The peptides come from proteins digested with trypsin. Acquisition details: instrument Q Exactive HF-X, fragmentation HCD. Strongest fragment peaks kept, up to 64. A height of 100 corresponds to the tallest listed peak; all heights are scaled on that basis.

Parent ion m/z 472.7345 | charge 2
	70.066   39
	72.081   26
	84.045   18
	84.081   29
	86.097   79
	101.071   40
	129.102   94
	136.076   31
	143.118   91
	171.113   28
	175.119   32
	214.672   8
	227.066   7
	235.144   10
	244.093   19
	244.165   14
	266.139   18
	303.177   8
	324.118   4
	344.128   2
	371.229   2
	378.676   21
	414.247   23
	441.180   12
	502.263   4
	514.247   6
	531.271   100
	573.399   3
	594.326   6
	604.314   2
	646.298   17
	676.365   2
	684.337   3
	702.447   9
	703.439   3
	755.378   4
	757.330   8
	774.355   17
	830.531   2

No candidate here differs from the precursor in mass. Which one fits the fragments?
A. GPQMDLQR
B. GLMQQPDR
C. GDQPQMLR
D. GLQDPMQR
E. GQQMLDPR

Option D: GLQDPMQR. Matched b and y ions: 2 for A, 3 for B, 1 for C, 7 for D and 1 for E.

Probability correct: 99%
Fragment matches: 175.12 y1 +R, 303.18 y2 +Q, 531.27 y4 +PM, 266.14 y4^2, 646.30 y5 +D, 774.36 y6 +Q, 171.11 b2 +GL, 514.25 y4-17, 757.33 y6-17, 378.68 y6-18^2, 143.12 a2, 244.09 int. QD, 344.13 int. DPM, 70.07 Imm-P, 84.05 Imm-Q-17, 86.10 Imm-L/I, 101.07 Imm-Q